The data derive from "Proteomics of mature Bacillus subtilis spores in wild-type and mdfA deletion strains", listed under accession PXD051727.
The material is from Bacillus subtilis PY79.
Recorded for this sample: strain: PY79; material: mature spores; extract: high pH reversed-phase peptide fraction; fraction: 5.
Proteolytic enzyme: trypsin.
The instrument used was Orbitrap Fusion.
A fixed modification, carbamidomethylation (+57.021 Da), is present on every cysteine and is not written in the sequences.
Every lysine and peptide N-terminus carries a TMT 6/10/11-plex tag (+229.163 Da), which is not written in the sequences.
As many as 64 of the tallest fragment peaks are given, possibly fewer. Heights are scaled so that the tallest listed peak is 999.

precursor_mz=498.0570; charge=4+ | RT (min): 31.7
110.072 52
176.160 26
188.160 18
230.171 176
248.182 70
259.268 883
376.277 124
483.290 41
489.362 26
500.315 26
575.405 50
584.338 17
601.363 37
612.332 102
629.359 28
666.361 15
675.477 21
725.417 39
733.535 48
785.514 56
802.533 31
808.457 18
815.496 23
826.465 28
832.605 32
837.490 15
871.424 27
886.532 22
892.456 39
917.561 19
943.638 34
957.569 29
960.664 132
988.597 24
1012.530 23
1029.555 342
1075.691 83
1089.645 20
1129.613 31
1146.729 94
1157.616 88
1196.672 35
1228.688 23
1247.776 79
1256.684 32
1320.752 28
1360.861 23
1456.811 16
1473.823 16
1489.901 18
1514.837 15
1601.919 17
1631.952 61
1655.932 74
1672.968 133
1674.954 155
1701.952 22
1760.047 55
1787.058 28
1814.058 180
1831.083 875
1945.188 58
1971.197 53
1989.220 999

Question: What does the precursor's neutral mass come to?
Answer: Subtract 1.00728 from the m/z and multiply the result by 4: 1988.199 Da.

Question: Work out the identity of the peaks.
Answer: 376.277 is y1 | 733.535 is y2 | 832.605 is y3 | 960.664 is y4 | 1075.691 is y5 | 1146.729 is y6 | 1247.776 is y7 | 1360.861 is y8 | 1489.901 is y9 | 500.315 is b2 | 629.359 is b3 | 1029.555 is b7 | 1157.616 is b8 | 1256.684 is b9 | 943.638 is y4-NH3 | 483.290 is b2-NH3 | 612.332 is b3-NH3 | 725.417 is b4-NH3 | 826.465 is b5-NH3 | 1012.530 is b7-NH3 | 601.363 is a3 | 1129.613 is a8 | 1228.688 is a9 | 1989.220 is precursor | 230.171 is intact tag

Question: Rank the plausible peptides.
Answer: NRELTADQVKK, very high

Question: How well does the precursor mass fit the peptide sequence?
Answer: Theoretical m/z 498.0570; mass error +0.1 ppm.